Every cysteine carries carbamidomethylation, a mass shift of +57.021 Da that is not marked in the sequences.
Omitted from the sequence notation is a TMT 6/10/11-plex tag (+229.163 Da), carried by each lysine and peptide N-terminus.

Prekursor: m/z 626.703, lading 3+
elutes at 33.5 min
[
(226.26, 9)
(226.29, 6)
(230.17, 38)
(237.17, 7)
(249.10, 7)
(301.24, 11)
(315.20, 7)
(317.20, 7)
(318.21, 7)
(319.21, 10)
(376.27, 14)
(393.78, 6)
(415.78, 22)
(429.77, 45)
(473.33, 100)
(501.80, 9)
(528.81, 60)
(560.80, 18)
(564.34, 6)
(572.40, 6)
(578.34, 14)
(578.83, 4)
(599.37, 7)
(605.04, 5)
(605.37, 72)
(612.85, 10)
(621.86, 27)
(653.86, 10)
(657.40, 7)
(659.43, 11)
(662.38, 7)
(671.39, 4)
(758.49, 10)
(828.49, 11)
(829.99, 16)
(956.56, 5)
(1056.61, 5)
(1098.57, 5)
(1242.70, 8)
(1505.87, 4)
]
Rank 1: VKGDM[+15.9949]DVSVPK
Chance of being right: 0.99
Not ruled out: none
Mods: oxidation on M5; Theoretical neutral mass: 1877.0901 Da; Intensity explained: 56%; Bonds covered: 6 of 10; Protein match: Neuroblast differentiation-associated protein AHNAK (AHNAK, Q09666); Protein's organism: Homo sapiens; Precursor neutral mass: 1877.087 Da; Stretches of unproven order: V1-D4, M5-D6
Explained peaks: 230.17: tag ion | 237.17: y2 2+ | 301.24: a1 | 376.27: y1 | 429.77: b4 2+ | 473.33: y2 | 560.80: b6 2+ | 572.40: y3 | 605.37: p-CH4SO 3+ | 653.86: b8 2+ | 659.43: y4 | 758.49: y5 | 956.56: y7-CH4SO | 1242.70: b8-CH4SO

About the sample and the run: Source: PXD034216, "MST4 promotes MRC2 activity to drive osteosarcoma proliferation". Species of origin: Homo sapiens. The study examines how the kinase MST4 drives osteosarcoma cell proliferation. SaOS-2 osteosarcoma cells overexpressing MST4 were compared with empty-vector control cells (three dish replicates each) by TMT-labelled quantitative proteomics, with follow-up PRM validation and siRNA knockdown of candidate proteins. Sample details: strain: SaOS-2; material: osteosarcoma cells; tmt mix: MST4 overexpression and empty vector control, three replicates each. The digestion used trypsin. MS instrument: Orbitrap Fusion | fragmentation: HCD.